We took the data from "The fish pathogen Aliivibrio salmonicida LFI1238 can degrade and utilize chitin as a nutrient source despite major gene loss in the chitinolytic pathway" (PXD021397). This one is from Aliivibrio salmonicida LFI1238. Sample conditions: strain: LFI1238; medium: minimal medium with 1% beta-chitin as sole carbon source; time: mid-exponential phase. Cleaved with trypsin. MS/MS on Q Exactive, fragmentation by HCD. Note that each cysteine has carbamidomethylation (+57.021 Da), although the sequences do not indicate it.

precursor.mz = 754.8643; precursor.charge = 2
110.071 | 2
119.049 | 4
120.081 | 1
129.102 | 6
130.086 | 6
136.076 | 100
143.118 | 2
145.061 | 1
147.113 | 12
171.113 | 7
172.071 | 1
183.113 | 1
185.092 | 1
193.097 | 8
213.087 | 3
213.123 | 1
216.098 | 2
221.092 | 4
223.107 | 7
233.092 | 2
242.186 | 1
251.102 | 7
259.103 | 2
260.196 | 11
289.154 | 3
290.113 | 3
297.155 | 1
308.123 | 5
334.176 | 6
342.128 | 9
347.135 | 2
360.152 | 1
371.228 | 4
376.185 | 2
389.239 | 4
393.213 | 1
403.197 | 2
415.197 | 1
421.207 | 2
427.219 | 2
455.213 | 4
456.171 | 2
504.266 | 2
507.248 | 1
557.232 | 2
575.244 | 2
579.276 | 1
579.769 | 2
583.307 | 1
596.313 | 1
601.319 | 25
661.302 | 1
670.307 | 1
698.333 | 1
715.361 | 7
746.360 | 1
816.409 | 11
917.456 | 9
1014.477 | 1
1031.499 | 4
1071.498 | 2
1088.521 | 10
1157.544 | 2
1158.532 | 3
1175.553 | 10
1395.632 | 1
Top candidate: LGYSGNTTNPDEIK (0.99)
Modified residues: none
Explained intensity: 92%
Bonds covered: 13 of 13
Explained peaks: 129.102 y1-H2O+, 130.086 y1-NH3+, 136.076 imm(Y), 143.118 a2+, 145.061 internal-SG, 147.113 y1+, 171.113 b2+, 172.071 internal-GN, 185.092 internal-PD-CO, 193.097 internal-GY-CO, 213.087 internal-PD, 216.098 internal-NT, 221.092 internal-GY, 223.107 internal-YS-CO, 233.092 internal-YS-H2O, 242.186 y2-H2O+, 251.102 internal-YS, 259.103 internal-SGN, 260.196 y2+, 290.113 internal-GYS-H2O, 308.123 internal-GYS, 334.176 b3+, 342.128 internal-PDE, 360.152 internal-SGNT, 371.228 y3-H2O+, 389.239 y3+, 393.213 a4+, 403.197 b4-H2O+, 421.207 b4+, 455.213 internal-PDEI, 456.171 internal-NPDE, 504.266 y4+, 507.248 y9-H2O++, 575.244 b6-NH3+, 579.276 y11-H2O++, 579.769 y11-NH3++, 583.307 y5-H2O+, 601.319 y5+, 661.302 y12-NH3++, 715.361 y6+, 816.409 y7+, 917.456 y8+, 1014.477 y9-NH3+, 1031.499 y9+, 1071.498 y10-NH3+, 1088.521 y10+, 1157.544 y11-H2O+, 1158.532 y11-NH3+, 1175.553 y11+, 1395.632 y13+